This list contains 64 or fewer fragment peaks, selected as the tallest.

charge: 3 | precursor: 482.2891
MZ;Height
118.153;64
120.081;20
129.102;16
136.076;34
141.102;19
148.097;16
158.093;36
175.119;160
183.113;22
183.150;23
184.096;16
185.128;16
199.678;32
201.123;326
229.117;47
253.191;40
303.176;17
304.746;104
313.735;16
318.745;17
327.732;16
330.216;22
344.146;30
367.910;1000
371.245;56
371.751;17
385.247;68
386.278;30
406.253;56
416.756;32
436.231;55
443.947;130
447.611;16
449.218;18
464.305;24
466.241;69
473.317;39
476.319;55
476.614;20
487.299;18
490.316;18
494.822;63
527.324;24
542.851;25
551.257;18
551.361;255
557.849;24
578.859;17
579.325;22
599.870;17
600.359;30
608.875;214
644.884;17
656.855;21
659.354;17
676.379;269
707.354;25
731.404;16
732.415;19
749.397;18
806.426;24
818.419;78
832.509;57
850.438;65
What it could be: {"DLDLK(+28.03)K(+28.03)PIYQR": 0.90}
Modifications: dimethylation on K5 and dimethylation on K6
Share of listed intensity explained: 73%
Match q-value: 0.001
Protein: S-adenosylmethionine synthase isoform type-2 (Mat2a, Q3THS6)
Location: 363-373
Organism: Mus musculus
Precursor neutral mass: 1443.845 Da
Order taken from the database: none
What each peak is:
136.076 → Imm-Y
158.093 → y1-17
175.119 → y1
201.123 → a2
229.117 → b2
303.176 → y2
344.146 → b3
367.910 → y8^3
385.247 → b6^2
406.253 → y9^3
416.756 → y6^2
443.947 → y10^3
449.218 → y3-17
466.241 → y3
476.614 → parent-17^3
490.316 → b8^2
494.822 → y7^2
542.851 → y8-17^2
551.361 → y8^2
579.325 → y4
599.870 → y9-18^2
600.359 → y9-17^2
608.875 → y9^2
659.354 → y5-17
676.379 → y5
832.509 → y6

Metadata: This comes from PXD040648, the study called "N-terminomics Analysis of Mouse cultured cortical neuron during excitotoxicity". The sample originates from Mus musculus. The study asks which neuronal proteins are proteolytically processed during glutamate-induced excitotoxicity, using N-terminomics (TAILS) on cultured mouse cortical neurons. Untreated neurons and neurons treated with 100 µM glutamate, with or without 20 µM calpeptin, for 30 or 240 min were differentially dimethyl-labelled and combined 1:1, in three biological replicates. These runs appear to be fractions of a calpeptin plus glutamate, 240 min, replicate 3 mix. Recorded for this sample: strain: C57BL/6; material: primary cortical neurons (embryonic, 7 days in vitro); medium: neurobasal medium with B27; extract: N-terminal peptide enrichment (TAILS); fraction: fraction 1. The digest was prepared with trypsin. Acquisition: HCD on LTQ Orbitrap.